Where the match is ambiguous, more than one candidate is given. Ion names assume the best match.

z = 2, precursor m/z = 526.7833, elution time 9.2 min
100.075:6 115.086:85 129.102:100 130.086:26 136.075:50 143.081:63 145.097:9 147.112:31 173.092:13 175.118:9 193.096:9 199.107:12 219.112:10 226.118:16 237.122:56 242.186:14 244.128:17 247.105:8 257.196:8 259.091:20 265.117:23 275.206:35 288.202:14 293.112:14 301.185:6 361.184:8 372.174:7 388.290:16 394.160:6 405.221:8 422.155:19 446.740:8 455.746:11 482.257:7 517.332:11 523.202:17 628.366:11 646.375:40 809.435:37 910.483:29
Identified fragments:
m/z 129.102: y1-H2O
m/z 115.086: a2
m/z 143.081: b2
m/z 237.122: TY-CO internal
m/z 136.075: immonium Y
m/z 646.375: y5
m/z 809.435: y6
m/z 275.206: y2
m/z 147.112: y1
m/z 910.483: y7
m/z 130.086: y1-NH3
m/z 265.117: TY internal
m/z 259.091: EE internal
m/z 422.155: YEE internal
m/z 244.128: b3
m/z 523.202: TYEE internal
m/z 388.290: y3
m/z 226.118: b3-H2O
m/z 242.186: IK internal
m/z 293.112: YE internal
m/z 173.092: AT internal
m/z 628.366: y5-H2O
m/z 455.746: y7^2
m/z 517.332: y4
m/z 145.097: AT-CO internal
m/z 405.221: y6^2
m/z 257.196: y2-H2O
m/z 446.740: y7-H2O^2
m/z 247.105: TY-H2O internal
m/z 482.257: y8-H2O^2
m/z 372.174: EEI internal
m/z 394.160: TYE internal
Candidate sequences:
- AATYEEIKK (prob. 99%)
PTMs: none; Calculated mass: 1051.5550 Da; Mass error: -2.8 ppm; Share of listed intensity explained: 92%; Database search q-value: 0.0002; Neutral mass: 1051.552 Da; Residues whose order the peaks leave open: none

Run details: Digestion: trypsin. Fragmentation: HCD; instrument: Q Exactive HF.